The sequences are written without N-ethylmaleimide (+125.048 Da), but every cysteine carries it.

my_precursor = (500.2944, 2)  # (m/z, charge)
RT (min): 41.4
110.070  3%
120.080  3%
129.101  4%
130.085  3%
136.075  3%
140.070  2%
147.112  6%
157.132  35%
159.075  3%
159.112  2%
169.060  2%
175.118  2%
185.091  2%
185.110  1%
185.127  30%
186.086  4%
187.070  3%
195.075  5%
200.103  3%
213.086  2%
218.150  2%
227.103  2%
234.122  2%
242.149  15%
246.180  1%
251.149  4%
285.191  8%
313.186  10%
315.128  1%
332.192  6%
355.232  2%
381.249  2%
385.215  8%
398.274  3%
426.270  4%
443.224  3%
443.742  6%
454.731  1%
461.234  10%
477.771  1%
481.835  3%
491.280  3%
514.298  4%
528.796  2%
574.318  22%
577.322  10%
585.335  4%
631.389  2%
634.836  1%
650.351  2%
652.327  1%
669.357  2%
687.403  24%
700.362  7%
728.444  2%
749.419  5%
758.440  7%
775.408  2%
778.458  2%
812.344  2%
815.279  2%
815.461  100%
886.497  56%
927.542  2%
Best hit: IAGALLENAK [almost certain, 99%]
Mods: none | Chemical formula: C44H78N12O14 | Calculated mass: 998.5760 Da | Error: -1.8 ppm | Intensity explained: 75% | Bond coverage: 9 of 9 | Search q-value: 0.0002 | Stretches of unproven order: none
Ions assigned:
| m/z | ion |
|---|---|
| 129.101 | y1-H2O |
| 130.085 | y1-NH3 |
| 147.112 | y1 |
| 157.132 | a2 |
| 185.127 | b2 |
| 186.086 | internal-NA |
| 200.103 | internal-AGA |
| 218.150 | y2 |
| 242.149 | b3 |
| 285.191 | a4 |
| 313.186 | b4 |
| 315.128 | internal-ENA |
| 332.192 | y3 |
| 355.232 | internal-GALL |
| 398.274 | a5 |
| 426.270 | b5 |
| 443.224 | y4-H2O |
| 461.234 | y4 |
| 574.318 | y5 |
| 687.403 | y6 |
| 758.440 | y7 |
| 815.461 | y8 |
| 886.497 | y9 |

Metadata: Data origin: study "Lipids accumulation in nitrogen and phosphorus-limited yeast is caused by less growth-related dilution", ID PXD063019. Species listed for the study: Yarrowia lipolytica and Rhodotorula toruloides. Conditions of this sample: strain: IFO0880; material: cells; method: label-free data-dependent acquisition, Orbitrap Fusion Lumos. The sample was digested using trypsin. Fragmentation mode: HCD.